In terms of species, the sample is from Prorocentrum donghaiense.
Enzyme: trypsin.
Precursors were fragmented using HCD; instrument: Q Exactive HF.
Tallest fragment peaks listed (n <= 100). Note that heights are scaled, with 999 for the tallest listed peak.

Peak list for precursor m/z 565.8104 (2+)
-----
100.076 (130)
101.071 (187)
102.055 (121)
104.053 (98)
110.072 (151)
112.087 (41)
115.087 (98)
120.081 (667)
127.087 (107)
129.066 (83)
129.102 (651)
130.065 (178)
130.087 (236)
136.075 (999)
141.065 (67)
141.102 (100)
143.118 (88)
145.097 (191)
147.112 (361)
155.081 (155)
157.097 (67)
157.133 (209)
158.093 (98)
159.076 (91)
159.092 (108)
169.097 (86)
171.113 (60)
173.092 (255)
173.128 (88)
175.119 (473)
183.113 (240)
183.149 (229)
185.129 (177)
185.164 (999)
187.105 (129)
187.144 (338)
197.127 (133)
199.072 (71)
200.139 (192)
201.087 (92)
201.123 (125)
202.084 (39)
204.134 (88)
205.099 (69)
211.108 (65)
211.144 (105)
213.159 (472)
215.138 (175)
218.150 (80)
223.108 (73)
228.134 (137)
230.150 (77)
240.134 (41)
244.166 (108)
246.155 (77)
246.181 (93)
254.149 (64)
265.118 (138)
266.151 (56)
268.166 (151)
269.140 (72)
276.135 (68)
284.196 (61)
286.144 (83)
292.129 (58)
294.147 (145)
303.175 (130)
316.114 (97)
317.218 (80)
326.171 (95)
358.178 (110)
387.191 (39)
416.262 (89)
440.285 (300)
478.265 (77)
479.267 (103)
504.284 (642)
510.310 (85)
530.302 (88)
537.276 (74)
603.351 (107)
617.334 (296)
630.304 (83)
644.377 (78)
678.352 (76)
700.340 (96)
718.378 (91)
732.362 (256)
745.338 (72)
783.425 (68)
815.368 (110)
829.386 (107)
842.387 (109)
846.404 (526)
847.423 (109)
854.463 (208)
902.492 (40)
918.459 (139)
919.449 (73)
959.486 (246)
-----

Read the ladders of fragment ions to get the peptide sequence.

The precursor, m/z 565.8104 with charge state 2+, has neutral mass 1129.606 Da.

y ladder (C-terminus first), start = water + proton (19.018):
y1 147.112: +128.094 = K
y2 294.147: +147.035 = M(+15.99)
y4 504.284: +210.137 = tentatively L/I + P, order unknown
y5 603.351: +99.067 = V
y6 718.378: +115.027 = D
y7 847.423: +129.045 = E
y8 918.459: +71.036 = A
Taking the last y ion from MH+ leaves 212.15 = tentatively L/I + V, order unknown

b ladder (N-terminus first), start = proton (1.007):
b2 213.159: +212.152 = tentatively L/I + V, order unknown
b3 284.196: +71.037 = A

From these steps alone: {212.152}AEDV{210.137}M(ox)K.

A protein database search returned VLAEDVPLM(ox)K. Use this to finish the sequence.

VL weighs 212.152, for the gap of 212.152.
PL weighs 210.137, for the gap of 210.137.
Whole peptide: calculated 1129.605 Da, measured 1129.606.

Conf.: 90%
Alternative assignments: IVAEDVPLM(ox)K - 10%
Peak annotations (top candidate): 147.112 y_1, 294.147 y_2, 504.284 y_4, 603.351 y_5, 718.378 y_6, 847.423 y_7, 918.459 y_8, 213.159 b_2, 284.196 b_3, 129.102 y_1-H2O, 130.087 y_1-NH3, 230.150 y_2-CH4SO, 276.135 y_2-H2O, 440.285 y_4-CH4SO, 783.425 y_7-CH4SO, 854.463 y_8-CH4SO, 185.164 a_2, 316.114 internal AED, 358.178 internal PLM(ox), 102.055 immonium E, 104.053 immonium M